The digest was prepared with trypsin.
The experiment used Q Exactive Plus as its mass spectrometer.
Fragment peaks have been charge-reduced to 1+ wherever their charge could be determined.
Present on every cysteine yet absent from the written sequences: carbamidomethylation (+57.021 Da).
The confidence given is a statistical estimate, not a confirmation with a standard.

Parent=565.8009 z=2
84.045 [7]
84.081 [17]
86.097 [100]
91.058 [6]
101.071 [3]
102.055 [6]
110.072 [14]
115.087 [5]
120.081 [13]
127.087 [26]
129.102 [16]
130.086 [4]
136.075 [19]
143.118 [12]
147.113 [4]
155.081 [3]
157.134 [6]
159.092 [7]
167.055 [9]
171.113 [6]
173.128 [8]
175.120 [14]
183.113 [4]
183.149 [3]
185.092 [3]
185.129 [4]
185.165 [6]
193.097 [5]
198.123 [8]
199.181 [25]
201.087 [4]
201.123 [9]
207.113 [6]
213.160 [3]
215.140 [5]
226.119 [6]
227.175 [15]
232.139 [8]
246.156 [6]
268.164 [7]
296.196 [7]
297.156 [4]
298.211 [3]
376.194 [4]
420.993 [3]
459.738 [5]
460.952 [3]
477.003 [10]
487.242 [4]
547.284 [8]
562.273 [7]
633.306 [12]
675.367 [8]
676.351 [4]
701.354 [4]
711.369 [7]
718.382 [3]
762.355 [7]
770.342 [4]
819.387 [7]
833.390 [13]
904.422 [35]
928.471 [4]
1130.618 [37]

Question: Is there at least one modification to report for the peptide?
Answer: No.

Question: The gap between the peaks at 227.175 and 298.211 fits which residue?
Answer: The difference is 71.036, which corresponds to alanine (A), residue mass 71.037.

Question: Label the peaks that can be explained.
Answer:
  175.12 y1
  376.19 y3
  562.27 y4
  633.31 y5
  762.36 y6
  833.39 y7
  904.42 y8
  227.18 b2
  298.21 b3
  199.18 a2
  84.05 imm E-H2O
  86.10 imm L/I
  102.06 imm E
  159.09 imm W

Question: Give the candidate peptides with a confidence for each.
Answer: LLAAEAWSNR (0.99)

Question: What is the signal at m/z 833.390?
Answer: m/z 833.390 is due to y7, that is, the last 7 residues (AEAWSNR), charge 1+.

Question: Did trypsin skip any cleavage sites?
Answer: The peptide contains none.